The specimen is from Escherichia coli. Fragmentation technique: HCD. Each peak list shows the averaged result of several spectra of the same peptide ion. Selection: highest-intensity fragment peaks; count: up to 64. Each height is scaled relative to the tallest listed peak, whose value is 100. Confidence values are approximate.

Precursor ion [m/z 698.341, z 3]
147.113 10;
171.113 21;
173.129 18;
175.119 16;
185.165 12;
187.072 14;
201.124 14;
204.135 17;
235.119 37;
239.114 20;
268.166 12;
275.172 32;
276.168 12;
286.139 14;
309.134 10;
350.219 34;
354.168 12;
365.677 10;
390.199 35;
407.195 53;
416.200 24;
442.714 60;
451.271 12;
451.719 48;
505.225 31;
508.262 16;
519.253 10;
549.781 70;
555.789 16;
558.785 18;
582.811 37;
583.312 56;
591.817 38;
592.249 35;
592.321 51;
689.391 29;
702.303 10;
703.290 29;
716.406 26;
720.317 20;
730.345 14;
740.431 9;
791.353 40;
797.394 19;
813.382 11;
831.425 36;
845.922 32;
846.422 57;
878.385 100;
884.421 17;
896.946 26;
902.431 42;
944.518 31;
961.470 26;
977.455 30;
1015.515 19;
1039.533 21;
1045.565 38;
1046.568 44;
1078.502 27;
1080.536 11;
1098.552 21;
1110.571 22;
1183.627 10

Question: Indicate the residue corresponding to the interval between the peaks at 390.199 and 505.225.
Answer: The distance between the peaks is 115.026, which fits the residue mass of asparagine (N) with deamidation, 115.027.

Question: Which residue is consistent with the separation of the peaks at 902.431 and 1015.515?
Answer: The difference is 113.084, which corresponds to leucine or isoleucine (L/I), residue mass 113.084.

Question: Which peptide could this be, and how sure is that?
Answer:
- HPHMNITALTVSAQSN[Deamidated]DAGK | confident

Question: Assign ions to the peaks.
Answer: [(147.113, "y1"), (204.135, "y2"), (275.172, "y3"), (390.199, "y4"), (505.225, "y5"), (720.317, "y7"), (791.353, "y8"), (878.385, "y9"), (977.455, "y10"), (1078.502, "y11"), (235.119, "b2"), (309.134, "b5²⁺"), (730.345, "b6"), (365.677, "b6²⁺"), (416.200, "b7²⁺"), (902.431, "b8"), (451.719, "b8²⁺"), (1015.515, "b9"), (508.262, "b9²⁺"), (558.785, "b10²⁺"), (702.303, "y7-H2O"), (703.290, "y7-NH3"), (354.168, "b3-H2O"), (813.382, "b7-H2O"), (407.195, "b7-H2O²⁺"), (884.421, "b8-H2O"), (442.714, "b8-H2O²⁺"), (1098.552, "b10-H2O"), (549.781, "b10-H2O²⁺"), (173.129, "int TV-CO"), (187.072, "int DA"), (201.124, "int TV")]

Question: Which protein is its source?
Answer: N-acetyl-gamma-glutamyl-phosphate reductase (argC, P11446), residues 24 to 43.

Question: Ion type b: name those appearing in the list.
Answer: b2, b5, b6, b7, b8, b9 and b10.

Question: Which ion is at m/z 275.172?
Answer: m/z 275.172 = y3; the last 3 residues (AGK), charge 1+.

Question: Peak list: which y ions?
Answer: y1, y2, y3, y4, y5, y7, y8, y9, y10 and y11.